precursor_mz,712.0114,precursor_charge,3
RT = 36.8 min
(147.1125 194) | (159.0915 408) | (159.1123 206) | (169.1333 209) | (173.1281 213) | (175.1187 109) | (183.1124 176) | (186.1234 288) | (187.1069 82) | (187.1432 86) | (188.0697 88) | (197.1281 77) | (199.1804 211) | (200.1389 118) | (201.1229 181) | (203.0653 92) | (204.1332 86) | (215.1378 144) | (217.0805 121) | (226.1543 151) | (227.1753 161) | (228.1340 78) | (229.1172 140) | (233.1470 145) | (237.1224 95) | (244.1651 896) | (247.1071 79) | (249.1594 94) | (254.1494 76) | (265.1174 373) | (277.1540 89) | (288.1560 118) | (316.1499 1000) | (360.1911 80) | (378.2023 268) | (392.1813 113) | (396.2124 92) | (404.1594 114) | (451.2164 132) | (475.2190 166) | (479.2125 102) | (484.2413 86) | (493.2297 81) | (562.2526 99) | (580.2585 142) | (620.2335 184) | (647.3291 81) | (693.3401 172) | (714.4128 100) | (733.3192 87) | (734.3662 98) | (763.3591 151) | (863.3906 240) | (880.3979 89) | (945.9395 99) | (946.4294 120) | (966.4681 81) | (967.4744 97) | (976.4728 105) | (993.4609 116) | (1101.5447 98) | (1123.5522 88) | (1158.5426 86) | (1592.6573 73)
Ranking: {"K[+57.0215]IGDEYFTFITDC[+57.0215]KDPK": "45%", "[+57.0215]-KIGDEYFTFITDC[+57.0215]KDPK": "45%"}
The doubt is over which residue is modified.
Protein match: T-complex protein 1 subunit gamma (CCT3, P49368) | Observed mass: 2133.012 Da
Ion assignments under the best match: y1 147.1125, y2-18 226.1543, y2 244.1651, internal-DC[+57.0215]K 404.1594, b6 763.3591, y7 863.3906, b15^2 945.9395, y8 976.4728, b8-18 993.4609, y9 1123.5522, b9 1158.5426

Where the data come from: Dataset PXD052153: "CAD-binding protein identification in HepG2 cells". Species: Homo sapiens. Protease for the digest: trypsin. Setup: Q Exactive, HCD.